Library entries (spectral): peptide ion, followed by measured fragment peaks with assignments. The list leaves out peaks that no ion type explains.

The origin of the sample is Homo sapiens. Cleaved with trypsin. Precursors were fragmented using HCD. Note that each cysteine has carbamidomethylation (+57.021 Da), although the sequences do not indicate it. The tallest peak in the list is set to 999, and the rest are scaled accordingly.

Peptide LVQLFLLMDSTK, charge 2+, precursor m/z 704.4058
120.08, 180 "imm(F)" | 129.10, 48 "y1-H2O" | 130.09, 27 "y1-NH3" | 147.11, 76 "y1" | 185.17, 851 "a2"
199.18, 20 "LL-CO internal" | 213.16, 339 "b2" | 214.16, 177 "QL-CO internal" | 227.18, 31 "LL internal" | 228.14, 116 "VQ internal"
233.17, 116 "LF-CO internal" | 242.15, 157 "QL internal" | 247.08, 25 "MD internal" | 248.16, 62 "y2" | 261.16, 160 "LF internal"
313.23, 18 "a3" | 334.11, 24 "MDS internal" | 335.19, 305 "y3" | 341.22, 760 "b3" | 360.16, 55 "LMD internal"
374.25, 157 "LFL internal" | 389.22, 124 "QLF internal" | 426.31, 21 "a4" | 432.21, 56 "y4-H2O" | 450.22, 327 "y4"
454.31, 135 "b4" | 487.33, 22 "LFLL internal" | 488.29, 26 "VQLF internal" | 502.30, 70 "QLFL internal" | 563.25, 25 "y5-H2O"
573.38, 20 "a5" | 581.26, 599 "y5" | 589.32, 444 "y10-H2O²⁺" | 601.37, 24 "b5" | 676.34, 23 "y6-H2O"
694.35, 720 "y6" | 714.45, 18 "b6" | 789.42, 20 "y7-H2O" | 807.43, 642 "y7" | 936.49, 22 "y8-H2O"
954.50, 999 "y8" | 1049.58, 21 "y9-H2O" | 1067.59, 569 "y9" | 1178.62, 283 "y10-NH3" | 1195.65, 384 "y10"
P(correct): 99%

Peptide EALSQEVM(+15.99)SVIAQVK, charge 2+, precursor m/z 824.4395
129.10, 111 "y1-H2O" | 130.09, 99 "y1-NH3" | 147.11, 295 "y1" | 173.09, 336 "a2" | 183.08, 356 "b2-H2O"
183.11, 99 "LS-H2O internal" | 198.09, 98 "SQ-H2O internal" | 200.10, 112 "AQ internal" | 201.09, 594 "b2" | 201.12, 139 "LS internal"
216.10, 324 "SQ internal" | 246.18, 419 "y2" | 258.11, 114 "QE internal" | 296.16, 299 "b3-H2O" | 299.17, 81 "AQV internal"
313.19, 82 "IAQ internal" | 314.18, 60 "b3" | 327.13, 68 "SQE-H2O internal" | 345.14, 245 "SQE internal" | 356.23, 238 "y3-H2O"
357.22, 146 "y3-NH3" | 374.24, 134 "y3" | 383.19, 94 "b4-H2O" | 428.25, 66 "y4-NH3" | 445.28, 999 "y4"
558.37, 701 "y5" | 640.30, 102 "b6-H2O" | 657.43, 73 "y6" | 744.46, 599 "y7" | 827.50, 489 "y8-CH4SO"
891.50, 453 "y8" | 926.57, 428 "y9-CH4SO" | 990.58, 458 "y9" | 1055.61, 280 "y10-CH4SO" | 1119.60, 388 "y10"
1334.70, 88 "y12"
P(correct): 99%

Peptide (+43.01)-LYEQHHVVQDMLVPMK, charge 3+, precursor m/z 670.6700
101.07, 108 "imm(Q)" | 102.06, 115 "imm(E)" | 104.05, 85 "imm(M)" | 110.07, 98 "imm(H)" | 129.10, 839 "a1"
130.09, 197 "y1-NH3" | 136.08, 640 "imm(Y)" | 147.11, 444 "y1" | 157.10, 296 "b1" | 197.13, 70 "VP internal"
201.10, 86 "PM-CO internal" | 228.13, 72 "VQ internal" | 229.10, 108 "PM internal" | 278.15, 94 "y2" | 320.16, 62 "b2"
375.20, 999 "y3" | 426.19, 69 "b6²⁺" | 474.27, 90 "y4" | 475.73, 90 "b7²⁺" | 618.64, 61 "y15³⁺"
638.28, 86 "b10-NH3²⁺" | 646.80, 342 "b10²⁺" | 664.99, 95 "precursor-NH3³⁺" | 712.32, 164 "b11²⁺" | 717.37, 85 "y12²⁺"
718.40, 84 "y6" | 768.87, 100 "b12²⁺" | 772.89, 79 "y13-NH3²⁺" | 833.43, 103 "y7" | 845.92, 136 "y14²⁺"
851.38, 115 "b6" | 927.45, 217 "y15²⁺" | 961.48, 148 "y8" | 1060.56, 112 "y9"
P(correct): 99%